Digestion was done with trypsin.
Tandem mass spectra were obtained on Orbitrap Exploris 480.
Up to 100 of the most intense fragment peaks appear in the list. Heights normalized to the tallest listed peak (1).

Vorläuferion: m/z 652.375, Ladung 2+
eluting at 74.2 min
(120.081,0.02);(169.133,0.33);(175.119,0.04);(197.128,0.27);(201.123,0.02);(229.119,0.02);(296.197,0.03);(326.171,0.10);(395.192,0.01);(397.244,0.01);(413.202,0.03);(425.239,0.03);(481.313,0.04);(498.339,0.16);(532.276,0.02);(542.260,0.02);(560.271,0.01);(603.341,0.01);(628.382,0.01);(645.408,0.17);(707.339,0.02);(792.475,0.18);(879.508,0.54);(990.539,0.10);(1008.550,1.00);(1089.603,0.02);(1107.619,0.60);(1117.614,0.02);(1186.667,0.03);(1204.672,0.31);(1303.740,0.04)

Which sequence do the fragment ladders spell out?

With a charge of 2+, the precursor at m/z 652.375 amounts to 1302.735 Da as a neutral molecule.

For the y series, read from the C-terminus and start from water plus a proton (19.018):
y1 175.119: +156.101 = R
y? 498.339: +323.220 = an unassigned stretch
y? 645.408: +147.069 = F
y? 792.475: +147.067 = F
y? 879.508: +87.033 = S
y? 1008.550: +129.042 = E
y? 1107.619: +99.069 = V
y? 1204.672: +97.053 = P
Intact peptide (MH+) less the final y ion: 99.07 = V

With a proton (1.007) as the starting point, the b ladder from the N-terminus reads:
b2 197.128: +196.121 = possibly P + V
b3 296.197: +99.069 = V
b4 425.239: +129.042 = E

From these steps alone: VPVESFF<gap 323.220>R.

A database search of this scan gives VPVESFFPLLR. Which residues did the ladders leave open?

- PLL: calculated 323.221, observed 323.220
The whole peptide comes to 1302.734 Da, against 1302.735 measured.

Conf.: 99%
Marked peaks: {"120.081": "F immonium", "169.133": "a2+", "175.119": "y1+", "197.128": "b2+", "201.123": "int VE-CO", "229.119": "int VE", "296.197": "b3+", "326.171": "int PVE", "397.244": "a4+", "413.202": "int PVES", "425.239": "b4+", "481.313": "y4-NH3+", "498.339": "y4+", "560.271": "int PVESF", "628.382": "y5-NH3+", "645.408": "y5+", "707.339": "int PVESFF", "792.475": "y6+", "879.508": "y7+", "990.539": "y8-H2O+", "1008.550": "y8+", "1089.603": "y9-H2O+", "1107.619": "y9+", "1186.667": "y10-H2O+", "1204.672": "y10+", "1303.740": "p+"}